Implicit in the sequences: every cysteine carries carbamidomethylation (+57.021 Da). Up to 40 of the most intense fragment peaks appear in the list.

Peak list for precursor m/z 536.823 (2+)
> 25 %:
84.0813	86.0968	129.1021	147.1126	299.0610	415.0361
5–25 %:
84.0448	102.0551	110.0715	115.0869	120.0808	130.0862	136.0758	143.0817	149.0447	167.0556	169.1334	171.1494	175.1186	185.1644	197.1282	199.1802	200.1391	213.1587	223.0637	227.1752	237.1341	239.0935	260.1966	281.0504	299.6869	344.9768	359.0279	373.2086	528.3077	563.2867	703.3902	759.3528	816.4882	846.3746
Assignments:
m/z 147.1126: y1 +K
m/z 260.1966: y2 +L
m/z 703.3902: y6
m/z 816.4882: y7 +L
m/z 129.1021: y1-H2O
m/z 130.0862: y1-NH3
m/z 528.3077: prec-NH3^2
m/z 84.0448: imm Q-NH3
m/z 84.0813: imm K-NH3
m/z 86.0968: imm L/I
Peptide call: KQLNDTLLK
P(correct): 0.99
PTMs: none
Backbone bonds with an ion: 4 of 8
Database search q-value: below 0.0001
Source protein: Exportin-1 (100113768, A0A7M7HDB8)
Protein's organism: Nasonia vitripennis
Neutral mass: 1071.631 Da
Residues whose order the peaks leave open: K1-Q2, N4-L7

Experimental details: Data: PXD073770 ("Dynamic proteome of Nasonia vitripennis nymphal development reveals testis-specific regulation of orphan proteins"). The material is from Nasonia vitripennis. Cleavage enzyme: trypsin. MS/MS acquired on Q Exactive HF.